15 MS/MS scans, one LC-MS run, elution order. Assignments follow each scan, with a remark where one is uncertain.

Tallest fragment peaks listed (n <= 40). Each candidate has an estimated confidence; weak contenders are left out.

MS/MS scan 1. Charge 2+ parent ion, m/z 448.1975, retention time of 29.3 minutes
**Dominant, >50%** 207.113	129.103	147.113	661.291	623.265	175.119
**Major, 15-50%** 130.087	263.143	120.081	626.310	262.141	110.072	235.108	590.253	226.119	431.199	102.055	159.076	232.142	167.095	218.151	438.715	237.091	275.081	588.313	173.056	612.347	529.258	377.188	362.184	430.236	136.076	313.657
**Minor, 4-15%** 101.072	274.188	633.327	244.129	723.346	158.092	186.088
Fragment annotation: 147.113 is y(1) +K, 218.151 is y(2) +A, 623.265 is y(5) +NC(cam)M, 173.056 is b(2) +DG, 129.103 is y(1)-H2O, 130.087 is y(1)-NH3, 244.129 is a(3)
Suggested sequence: DGVNC(cam)MAK with an M+1 precursor
Est. probability: 98%
Backbone bonds with an ion: 4 of 7 | Protein's organism: Gallus gallus

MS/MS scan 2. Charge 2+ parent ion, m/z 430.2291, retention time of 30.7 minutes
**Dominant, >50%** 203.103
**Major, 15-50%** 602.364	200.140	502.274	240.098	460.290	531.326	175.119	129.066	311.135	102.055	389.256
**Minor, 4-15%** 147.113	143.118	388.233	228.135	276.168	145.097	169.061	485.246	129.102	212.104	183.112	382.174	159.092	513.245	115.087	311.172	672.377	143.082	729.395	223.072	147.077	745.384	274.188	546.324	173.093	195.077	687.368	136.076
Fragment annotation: 175.119 is y(1) +R, 274.188 is y(2) +V, 388.233 is y(3) +N, 502.274 is y(4) +N, 672.377 is y(6) +GL, 729.395 is y(7) +G, 485.246 is y(4)-NH3, 169.061 is b(2)-H2O, 102.055 is a(1), 228.135 is internal GGL
Suggested sequence: EGGLNNVR with an M+1 precursor
Est. probability: 90%
Backbone bonds with an ion: 6 of 7

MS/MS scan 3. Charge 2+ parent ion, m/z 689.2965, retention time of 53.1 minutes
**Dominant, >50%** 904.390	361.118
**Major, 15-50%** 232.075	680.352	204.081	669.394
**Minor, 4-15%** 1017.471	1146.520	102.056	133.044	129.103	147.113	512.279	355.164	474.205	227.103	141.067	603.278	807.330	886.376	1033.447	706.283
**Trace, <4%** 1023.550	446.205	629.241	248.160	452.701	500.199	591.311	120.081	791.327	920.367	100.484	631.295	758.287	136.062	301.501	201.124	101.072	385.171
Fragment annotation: 147.113 is y(1) +K, 706.283 is y(6), 807.330 is y(7) +T, 904.390 is y(8) +P, 452.701 is y(8)++, 1017.471 is y(9) +I, 1146.520 is y(10) +E, 232.075 is b(2) +C(cam)A, 361.118 is b(3) +E, 474.205 is b(4) +I, 129.103 is y(1)-H2O, 886.376 is y(8)-H2O, 133.044 is a(1), 204.081 is a(2), 446.205 is a(4), 385.171 is internal PTAD, 500.199 is internal PTADD, 629.241 is internal PTADDE, 102.056 is imm E
Suggested sequence: C(cam)AEIPTADDEEK
Est. probability: 99%
Backbone bonds with an ion: 6 of 11 | Protein's organism: Gallus gallus

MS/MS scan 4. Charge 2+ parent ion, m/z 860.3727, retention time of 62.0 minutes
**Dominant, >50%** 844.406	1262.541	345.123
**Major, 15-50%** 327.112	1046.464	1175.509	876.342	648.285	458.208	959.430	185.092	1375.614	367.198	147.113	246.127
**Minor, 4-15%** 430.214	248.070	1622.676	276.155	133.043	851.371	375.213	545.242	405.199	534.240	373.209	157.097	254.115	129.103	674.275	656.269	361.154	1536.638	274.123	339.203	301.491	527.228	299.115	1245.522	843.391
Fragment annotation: 147.113 is y(1) +K, 276.155 is y(2) +E, 405.199 is y(3) +E, 534.240 is y(4) +E, 648.285 is y(5) +N, 844.406 is y(7) +PV, 959.430 is y(8) +D, 1046.464 is y(9) +S, 1175.509 is y(10) +E, 1262.541 is y(11) +S, 1375.614 is y(12) +L, 1622.676 is y(14) +SC(cam), 185.092 is b(2) +PS, 345.123 is b(3) +C(cam), 458.208 is b(4) +L, 545.242 is b(5) +S, 876.342 is b(8) +ESD, 129.103 is y(1)-H2O, 1245.522 is y(11)-NH3, 327.112 is b(3)-H2O, 527.228 is b(5)-H2O, 656.269 is b(6)-H2O, 157.097 is a(2), 430.214 is a(4), 851.371 is precursor-H2O++, 246.127 is internal C(cam)L-CO, 248.070 is internal SC(cam), 274.123 is internal C(cam)L, 361.154 is internal SC(cam)L, 133.043 is imm C(cam)
Suggested sequence: PSC(cam)LSESDPVNEEEK
Est. probability: 99%
Backbone bonds with an ion: 13 of 14

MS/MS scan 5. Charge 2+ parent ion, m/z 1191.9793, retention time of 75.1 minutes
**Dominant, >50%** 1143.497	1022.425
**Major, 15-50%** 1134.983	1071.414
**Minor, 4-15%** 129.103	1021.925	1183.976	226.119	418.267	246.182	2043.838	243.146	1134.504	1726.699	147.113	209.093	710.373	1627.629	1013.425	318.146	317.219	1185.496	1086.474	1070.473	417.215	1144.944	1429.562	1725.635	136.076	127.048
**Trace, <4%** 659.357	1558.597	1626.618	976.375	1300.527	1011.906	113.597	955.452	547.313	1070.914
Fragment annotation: 147.113 is y(1) +K, 246.182 is y(2) +V, 317.219 is y(3) +A, 418.267 is y(4) +T, 547.313 is y(5) +E, 710.373 is y(6) +Y, 1070.914 is y(18)++, 243.146 is b(2) +NK, 659.357 is b(6), 129.103 is y(1)-H2O, 1021.925 is y(18)-H3PO4++, 226.119 is b(2)-NH3, 136.076 is imm Y
Suggested sequence: NKPGYVS(ph)EEDDDEDYETAVK
Est. probability: 65%

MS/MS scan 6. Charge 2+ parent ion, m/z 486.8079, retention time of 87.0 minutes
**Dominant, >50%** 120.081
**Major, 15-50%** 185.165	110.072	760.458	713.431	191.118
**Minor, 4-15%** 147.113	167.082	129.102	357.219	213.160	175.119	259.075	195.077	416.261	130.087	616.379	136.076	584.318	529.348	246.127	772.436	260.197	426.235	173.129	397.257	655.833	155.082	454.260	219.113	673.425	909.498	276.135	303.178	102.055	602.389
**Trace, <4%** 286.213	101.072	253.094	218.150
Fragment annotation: 147.113 is y(1) +K, 218.150 is y(2) +A, 602.389 is y(6), 673.425 is y(7) +A, 760.458 is y(8) +S, 213.160 is b(2) +VL, 129.102 is y(1)-H2O, 130.087 is y(1)-NH3, 185.165 is a(2)
Suggested sequence: VLSAATIVAK
Est. probability: 99%
Backbone bonds with an ion: 5 of 9

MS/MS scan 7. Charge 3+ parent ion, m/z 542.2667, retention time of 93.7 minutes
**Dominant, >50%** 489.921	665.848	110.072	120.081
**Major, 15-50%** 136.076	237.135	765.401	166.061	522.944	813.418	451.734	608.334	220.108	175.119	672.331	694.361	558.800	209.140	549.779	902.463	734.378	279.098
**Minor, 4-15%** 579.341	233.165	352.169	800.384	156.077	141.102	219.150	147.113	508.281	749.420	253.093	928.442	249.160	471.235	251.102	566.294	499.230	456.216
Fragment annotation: 175.119 is y(1) +R, 800.384 is y(6), 928.442 is y(7) +Q, 549.779 is y(9)++ +GL, 279.098 is b(2) +YD, 456.216 is y(7)-NH3++, 251.102 is a(2), 110.072 is imm H, 120.081 is imm F, 136.076 is imm Y
Suggested sequence: YDFVGLQC(cam)QHVTR with an M+2 precursor
Est. probability: 75%

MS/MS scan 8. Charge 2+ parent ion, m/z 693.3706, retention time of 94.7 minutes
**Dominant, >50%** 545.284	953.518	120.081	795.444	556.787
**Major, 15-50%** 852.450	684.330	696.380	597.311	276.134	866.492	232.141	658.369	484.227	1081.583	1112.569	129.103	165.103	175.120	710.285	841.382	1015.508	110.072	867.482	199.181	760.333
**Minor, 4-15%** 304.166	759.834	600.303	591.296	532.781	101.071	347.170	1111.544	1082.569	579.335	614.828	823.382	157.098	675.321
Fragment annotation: 175.120 is y(1) +R, 232.141 is y(2) +G, 347.170 is y(3) +D, 484.227 is y(4) +H, 597.311 is y(5) +L, 696.380 is y(6) +V, 795.444 is y(7) +V, 866.492 is y(8) +A, 953.518 is y(9) +S, 1081.583 is y(10) +Q, 614.828 is y(11)++ +F, 157.098 is b(2) +GV, 304.166 is b(3) +F, 532.781 is y(10)-NH3++, 129.103 is a(2), 276.134 is internal FQ, 101.071 is imm Q, 110.072 is imm H, 120.081 is imm F
Suggested sequence: GVFQSAVVLHDGR with an M+1 precursor
Est. probability: 99%
Backbone bonds with an ion: 11 of 12 | Protein's organism: Gallus gallus

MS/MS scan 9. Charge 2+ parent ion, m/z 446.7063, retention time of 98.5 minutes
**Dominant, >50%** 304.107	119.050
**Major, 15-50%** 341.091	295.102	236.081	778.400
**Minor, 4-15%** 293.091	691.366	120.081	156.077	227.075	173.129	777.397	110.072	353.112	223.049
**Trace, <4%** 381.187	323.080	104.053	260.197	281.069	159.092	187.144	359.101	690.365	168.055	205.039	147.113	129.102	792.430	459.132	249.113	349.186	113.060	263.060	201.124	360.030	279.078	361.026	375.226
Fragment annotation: no assignments
Suggested sequence: no reliable match

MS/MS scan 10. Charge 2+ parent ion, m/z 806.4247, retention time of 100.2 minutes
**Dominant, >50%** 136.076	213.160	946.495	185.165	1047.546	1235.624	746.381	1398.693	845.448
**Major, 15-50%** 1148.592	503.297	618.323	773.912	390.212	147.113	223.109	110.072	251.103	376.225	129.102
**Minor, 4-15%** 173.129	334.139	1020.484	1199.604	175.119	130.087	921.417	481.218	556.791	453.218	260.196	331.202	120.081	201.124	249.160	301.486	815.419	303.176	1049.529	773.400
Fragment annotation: 175.119 is y(1) +R, 303.176 is y(2) +Q, 390.212 is y(3) +S, 503.297 is y(4) +L, 618.323 is y(5) +D, 746.381 is y(6) +Q, 845.448 is y(7) +V, 946.495 is y(8) +T, 1047.546 is y(9) +T, 1148.592 is y(10) +T, 1235.624 is y(11) +S, 1398.693 is y(12) +Y, 213.160 is b(2) +VL, 376.225 is b(3) +Y, 185.165 is a(2), 173.129 is internal TV-CO, 201.124 is internal TV, 223.109 is internal YS-CO, 251.103 is internal YS, 136.076 is imm Y
Suggested sequence: VLYSTTTVQDLSQR with an M+1 precursor
Est. probability: 99%
Backbone bonds with an ion: 12 of 13

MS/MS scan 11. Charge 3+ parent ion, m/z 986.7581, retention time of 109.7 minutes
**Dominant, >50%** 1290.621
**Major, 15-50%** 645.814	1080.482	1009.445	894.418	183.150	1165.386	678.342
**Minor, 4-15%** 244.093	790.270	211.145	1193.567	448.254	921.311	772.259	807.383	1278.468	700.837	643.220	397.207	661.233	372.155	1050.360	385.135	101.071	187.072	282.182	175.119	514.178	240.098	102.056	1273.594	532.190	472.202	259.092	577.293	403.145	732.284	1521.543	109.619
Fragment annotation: 175.119 is y(1) +R, 448.254 is y(4) +SSV, 577.293 is y(5) +E, 678.342 is y(6) +T, 807.383 is y(7) +E, 894.418 is y(8) +S, 1009.445 is y(9) +D, 1080.482 is y(10) +A, 1193.567 is y(11) +L, 1290.621 is y(12) +P, 645.814 is y(12)++, 403.145 is b(4), 532.190 is b(5) +E, 661.233 is b(6) +E, 790.270 is b(7) +E, 1273.594 is y(12)-NH3, 700.837 is y(13)-H2O++, 385.135 is b(4)-H2O, 514.178 is b(5)-H2O, 643.220 is b(6)-H2O, 772.259 is b(7)-H2O, 102.056 is a(1), 183.150 is internal PL-CO, 187.072 is internal GE, 211.145 is internal PL, 244.093 is internal NE, 259.092 is internal EE, 282.182 is internal PLA, 372.155 is internal NEQ, 397.207 is internal PLAD, 472.202 is internal EDLN, 101.071 is imm Q
Suggested sequence: ESGEEEEM(ox)EDLNEQPLADSETESSVR with an M+3 precursor
Est. probability: 80%
Other contenders: ESGEEEEM(ox)EDLN(deam)EQPLADSETESSVR with an M+2 precursor (confidence 5%)
Deamidation and a 13C precursor both add about 1 Da.
Protein's organism: Gallus gallus

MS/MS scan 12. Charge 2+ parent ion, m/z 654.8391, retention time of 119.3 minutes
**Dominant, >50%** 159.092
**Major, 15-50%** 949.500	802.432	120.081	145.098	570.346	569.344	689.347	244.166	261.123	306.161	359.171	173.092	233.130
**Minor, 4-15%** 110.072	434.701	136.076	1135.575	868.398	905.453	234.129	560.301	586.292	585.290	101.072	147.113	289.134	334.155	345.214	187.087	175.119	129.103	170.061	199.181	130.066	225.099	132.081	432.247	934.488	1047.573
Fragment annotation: 147.113 is y(1) +K, 244.166 is y(2) +P, 345.214 is y(3) +T, 432.247 is y(4) +S, 560.301 is y(5) +Q, 689.347 is y(6) +E, 802.432 is y(7) +L, 949.500 is y(8) +F, 1135.575 is y(9) +W, 173.092 is b(2) +TA, 359.171 is b(3) +W, 129.103 is y(1)-H2O, 145.098 is a(2), 306.161 is internal WF-CO, 334.155 is internal WF, 101.072 is imm Q, 120.081 is imm F, 159.092 is imm W
Suggested sequence: TAWFLEQSTPK with an M+1 precursor
Est. probability: 99%
Backbone bonds with an ion: 9 of 10 | Protein's organism: Gallus gallus

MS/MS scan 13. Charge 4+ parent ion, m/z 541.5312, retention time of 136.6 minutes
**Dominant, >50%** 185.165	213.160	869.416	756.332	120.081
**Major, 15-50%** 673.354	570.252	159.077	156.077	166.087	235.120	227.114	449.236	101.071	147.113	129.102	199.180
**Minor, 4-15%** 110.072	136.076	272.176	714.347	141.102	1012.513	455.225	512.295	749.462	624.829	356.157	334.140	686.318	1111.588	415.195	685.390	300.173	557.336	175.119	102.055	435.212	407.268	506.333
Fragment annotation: 175.119 is y(1) +R, 512.295 is y(4) +HSI, 714.347 is y(6) +SD, 1012.513 is y(9) +GQL, 1111.588 is y(10) +V, 624.829 is y(11)++ +H, 673.354 is y(12)++ +P, 449.236 is y(12)+++, 686.318 is b(6)-H2O, 101.071 is a(1), 334.140 is internal GEF, 102.055 is imm E, 110.072 is imm H, 120.081 is imm F
Suggested sequence: QELGEFIPHVGQLSDHSIR with an M+1 precursor
Est. probability: 90%
Backbone bonds with an ion: 7 of 18 | Protein's organism: Gallus gallus

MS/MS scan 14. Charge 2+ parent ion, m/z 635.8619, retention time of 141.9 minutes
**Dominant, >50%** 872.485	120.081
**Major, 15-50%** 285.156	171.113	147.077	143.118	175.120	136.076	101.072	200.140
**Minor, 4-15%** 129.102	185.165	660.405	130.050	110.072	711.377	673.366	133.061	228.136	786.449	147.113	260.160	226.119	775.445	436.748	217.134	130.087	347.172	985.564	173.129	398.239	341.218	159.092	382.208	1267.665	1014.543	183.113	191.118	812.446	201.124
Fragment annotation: 175.120 is y(1) +R, 660.405 is y(6), 775.445 is y(7) +D, 872.485 is y(8) +P, 436.748 is y(8)++, 985.564 is y(9) +L, 171.113 is b(2) +GL, 285.156 is b(3) +N, 398.239 is b(4) +L, 143.118 is a(2), 173.129 is internal LS-CO, 183.113 is internal LS-H2O, 200.140 is internal LN-CO, 201.124 is internal LS, 228.136 is internal LN, 341.218 is internal LNL
Suggested sequence: GLNLPDATLSIR with an M+1 precursor
Est. probability: 99%
Backbone bonds with an ion: 6 of 11 | Protein's organism: Gallus gallus

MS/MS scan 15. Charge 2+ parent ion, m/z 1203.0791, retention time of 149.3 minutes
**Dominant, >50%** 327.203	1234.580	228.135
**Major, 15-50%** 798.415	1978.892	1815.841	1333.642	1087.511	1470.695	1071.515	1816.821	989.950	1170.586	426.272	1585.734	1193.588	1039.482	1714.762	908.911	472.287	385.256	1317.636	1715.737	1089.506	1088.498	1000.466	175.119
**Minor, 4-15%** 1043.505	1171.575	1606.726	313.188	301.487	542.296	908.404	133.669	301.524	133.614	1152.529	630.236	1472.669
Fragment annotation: 175.119 is y(1) +R, 385.256 is y(3) +PL, 472.287 is y(4) +S, 798.415 is y(6) +YY, 1000.466 is y(8) +SD, 1087.511 is y(9) +S, 1234.580 is y(10) +F, 1333.642 is y(11) +V, 1470.695 is y(12) +H, 1585.734 is y(13) +D, 1714.762 is y(14) +E, 1815.841 is y(15) +T, 908.404 is y(15)++, 1978.892 is y(16) +Y, 989.950 is y(16)++, 1039.482 is y(17)++ +V, 228.135 is b(2) +LN, 327.203 is b(3) +V, 426.272 is b(4) +V, 1071.515 is b(9), 1170.586 is b(10) +V, 1317.636 is b(11) +F, 1606.726 is b(14) +SSD, 1193.588 is precursor-H2O++, 313.188 is internal NVV, 908.911 is y(15)++ 13C
Suggested sequence: LNVVYTEDHVFSSDYYSPLR with an M+1 precursor
Est. probability: 99%
Backbone bonds with an ion: 15 of 19

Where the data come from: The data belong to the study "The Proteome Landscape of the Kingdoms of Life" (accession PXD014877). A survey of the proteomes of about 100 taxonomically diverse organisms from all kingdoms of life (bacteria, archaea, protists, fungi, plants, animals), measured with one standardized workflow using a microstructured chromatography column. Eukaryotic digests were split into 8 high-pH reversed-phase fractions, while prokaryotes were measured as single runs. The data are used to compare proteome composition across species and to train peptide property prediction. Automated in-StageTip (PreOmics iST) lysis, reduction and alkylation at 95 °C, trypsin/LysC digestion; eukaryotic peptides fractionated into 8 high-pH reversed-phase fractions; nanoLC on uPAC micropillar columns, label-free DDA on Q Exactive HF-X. Conditions of this sample: organism: Gallus gallus; fraction: high-pH fraction 7. Proteolysis was carried out with trypsin. Precursors were fragmented using HCD.